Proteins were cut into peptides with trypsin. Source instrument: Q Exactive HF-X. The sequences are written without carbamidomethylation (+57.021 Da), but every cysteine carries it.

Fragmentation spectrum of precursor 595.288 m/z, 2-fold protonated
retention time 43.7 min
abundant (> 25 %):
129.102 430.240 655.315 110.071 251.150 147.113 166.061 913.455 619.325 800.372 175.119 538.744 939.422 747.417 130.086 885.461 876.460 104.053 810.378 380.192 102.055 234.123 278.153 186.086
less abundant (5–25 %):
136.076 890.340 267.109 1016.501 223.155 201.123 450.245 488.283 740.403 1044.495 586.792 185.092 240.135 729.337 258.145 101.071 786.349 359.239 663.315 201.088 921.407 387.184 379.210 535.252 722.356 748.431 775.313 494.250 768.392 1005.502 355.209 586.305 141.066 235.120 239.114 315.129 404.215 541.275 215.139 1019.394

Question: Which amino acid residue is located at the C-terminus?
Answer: K = lysine.

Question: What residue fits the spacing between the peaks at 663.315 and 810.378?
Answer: For a gap of 147.063, the match is phenylalanine (F), with residue mass 147.068.

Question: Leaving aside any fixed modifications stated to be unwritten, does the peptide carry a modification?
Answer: Modifications to report: none.

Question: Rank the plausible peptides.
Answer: IHEFGAMQEK
Conf.: firm, 99%

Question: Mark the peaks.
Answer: 101.071 -> imm Q, 102.055 -> imm E, 104.053 -> imm M, 110.071 -> imm H, 129.102 -> y1-H2O, 130.086 -> y1-NH3, 147.113 -> y1, 223.155 -> a2, 251.150 -> b2, 258.145 -> y2-H2O, 380.192 -> b3, 387.184 -> y3-NH3, 404.215 -> y3, 535.252 -> y4, 538.744 -> y9++, 655.315 -> b6, 663.315 -> y6, 786.349 -> b7, 810.378 -> y7, 921.407 -> y8-H2O, 939.422 -> y8
Probably mixed in: RPEQSMALMK, charge 2, m/z 595.81; its peaks: 278.153 -> y2, 729.337 -> b6, 800.372 -> b7, 913.455 -> b8, 1044.495 -> b9